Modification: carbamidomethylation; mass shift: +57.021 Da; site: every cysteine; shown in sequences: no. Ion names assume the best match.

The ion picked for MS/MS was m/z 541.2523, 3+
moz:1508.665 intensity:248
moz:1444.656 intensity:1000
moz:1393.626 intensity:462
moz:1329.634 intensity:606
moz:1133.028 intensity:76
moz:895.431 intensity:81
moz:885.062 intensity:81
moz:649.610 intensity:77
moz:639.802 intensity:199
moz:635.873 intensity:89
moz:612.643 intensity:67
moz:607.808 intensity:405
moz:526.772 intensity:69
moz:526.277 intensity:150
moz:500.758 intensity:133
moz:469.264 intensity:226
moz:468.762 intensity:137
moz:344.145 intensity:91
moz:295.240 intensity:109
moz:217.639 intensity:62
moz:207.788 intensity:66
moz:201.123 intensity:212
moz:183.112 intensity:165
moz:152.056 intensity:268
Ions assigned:
- y8²⁺, 500.758
- y10²⁺, 639.802
- y11, 1393.626
- y12, 1508.665
- b3, 344.145
- y8-CH4SO²⁺, 468.762
- y10-CH4SO²⁺, 607.808
- y11-CH4SO, 1329.634
- y12-CH4SO, 1444.656
- a2, 201.123
Peptide: LDDYDAM[Oxidation]RPAWPR
Probability correct: 90%
Not ruled out: none in contention
Elemental formula: C71H104N20O22S | Calculated monoisotopic mass: 1620.7355 Da | Precursor mass error: -0.2 ppm | Share of listed intensity explained: 69% | Bond coverage: 4 of 12 | Protein's organism: Caenorhabditis elegans | Measured neutral mass: 1620.735 Da | Residues whose order the peaks leave open: Y4-D5, A6-R13

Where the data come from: Taxon: Caenorhabditis elegans. Sample details: material: whole worm lysate, RNA bait pulldown; time: gravid adult; medium: NGM plates with E. coli HB101. Enzyme: trypsin. The experiment used Q Exactive as its mass spectrometer. Where isotope peaks gave a fragment's charge, it was converted to its singly charged m/z.